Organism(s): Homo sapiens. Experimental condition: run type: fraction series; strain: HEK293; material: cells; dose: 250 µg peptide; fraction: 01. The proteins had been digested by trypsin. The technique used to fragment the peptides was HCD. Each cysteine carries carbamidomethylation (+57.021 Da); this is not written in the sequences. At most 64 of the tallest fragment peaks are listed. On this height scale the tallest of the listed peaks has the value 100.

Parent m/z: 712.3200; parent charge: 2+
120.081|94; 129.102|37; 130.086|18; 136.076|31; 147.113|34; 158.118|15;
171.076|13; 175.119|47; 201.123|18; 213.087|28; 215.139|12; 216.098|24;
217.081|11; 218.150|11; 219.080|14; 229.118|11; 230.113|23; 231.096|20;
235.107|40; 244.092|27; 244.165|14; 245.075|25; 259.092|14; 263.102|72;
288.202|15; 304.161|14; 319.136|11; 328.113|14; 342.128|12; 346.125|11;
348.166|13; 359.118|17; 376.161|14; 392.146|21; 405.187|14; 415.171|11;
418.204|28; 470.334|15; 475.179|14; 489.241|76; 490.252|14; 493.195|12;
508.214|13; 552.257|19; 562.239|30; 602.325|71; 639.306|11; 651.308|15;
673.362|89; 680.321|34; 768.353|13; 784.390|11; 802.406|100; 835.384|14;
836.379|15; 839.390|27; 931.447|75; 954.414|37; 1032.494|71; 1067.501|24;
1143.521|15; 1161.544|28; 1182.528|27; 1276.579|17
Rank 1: FDETEQ(deam)ALANER [99%]
PTMs: deamidation on Q6 | Chemical formula: C59H90N16O25 | Theoretical neutral mass: 1422.6263 Da | Mass error: -0.6 ppm | Bond coverage: 10 of 11 | From protein: Probable ATP-dependent RNA helicase DDX46 (DDX46, Q7L014) | Protein positions: 780-791 | Taxon: Homo sapiens | Measured neutral mass: 1422.625 Da | Residues whose order the peaks leave open: F1-D2
Identified fragments: 175.119 (y1), 304.161 (y2), 418.204 (y3), 489.241 (y4), 602.325 (y5), 673.362 (y6), 802.406 (y7), 931.447 (y8), 1032.494 (y9), 1161.544 (y10), 263.102 (b2), 392.146 (b3), 493.195 (b4), 784.390 (y7-H2O), 1143.521 (y10-H2O), 475.179 (b4-H2O), 235.107 (a2), 213.087 (int ET-H2O), 216.098 (int NE-CO), 217.081 (int DE-CO), 231.096 (int ET), 244.092 (int NE), 245.075 (int DE), 259.092 (int EQ(deam)), 328.113 (int DET-H2O), 346.125 (int DET), 120.081 (imm. F)